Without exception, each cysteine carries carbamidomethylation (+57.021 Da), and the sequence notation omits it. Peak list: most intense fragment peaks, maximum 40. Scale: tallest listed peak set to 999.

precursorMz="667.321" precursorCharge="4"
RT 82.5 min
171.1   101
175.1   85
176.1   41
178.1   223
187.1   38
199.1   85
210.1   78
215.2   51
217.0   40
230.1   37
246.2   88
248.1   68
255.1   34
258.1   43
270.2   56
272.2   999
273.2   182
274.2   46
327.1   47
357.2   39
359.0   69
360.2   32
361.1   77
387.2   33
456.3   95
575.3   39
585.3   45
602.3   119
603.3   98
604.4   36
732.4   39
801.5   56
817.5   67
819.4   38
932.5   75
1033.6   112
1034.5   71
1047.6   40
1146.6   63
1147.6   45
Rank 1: VVQEFESVELSCIITDSQTNDPR
Reliability: 99%
Next best: none
Mods: only the fixed ones | Theoretical neutral mass: 2665.2541 Da | Share of listed intensity explained: 57% | Cleavages seen: 13 of 22 | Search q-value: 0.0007 | Measured neutral mass: 2665.255 Da | Order taken from the database: F5-E6, V8-E9, L10-I13, D16-Q18, T19-N20
Annotated peaks:
171.1   101 (a2)
175.1   85 (y1)
176.1   41 (?)
178.1   223 (?)
187.1   38 (?)
199.1   85 (b2)
210.1   78 (?)
215.2   51 (?)
217.0   40 (?)
230.1   37 (?)
246.2   88 (?)
248.1   68 (?)
255.1   34 (y2-NH3)
258.1   43 (?)
270.2   56 (?)
272.2   999 (y2)
273.2   182 (?)
274.2   46 (?)
327.1   47 (b3)
357.2   39 (?)
359.0   69 (?)
360.2   32 (?)
361.1   77 (?)
387.2   33 (y3)
456.3   95 (b4)
575.3   39 (?)
585.3   45 (?)
602.3   119 (y5)
603.3   98 (?)
604.4   36 (?)
732.4   39 (b6)
801.5   56 (?)
817.5   67 (?)
819.4   38 (b7)
932.5   75 (y8)
1033.6   112 (y9)
1034.5   71 (y9 M+1)
1047.6   40 (b9)
1146.6   63 (y10)
1147.6   45 (y10 M+1)

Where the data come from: The protease used was trypsin. Peptides were fragmented with HCD. Expect fragment mass errors of up to 0.5 m/z.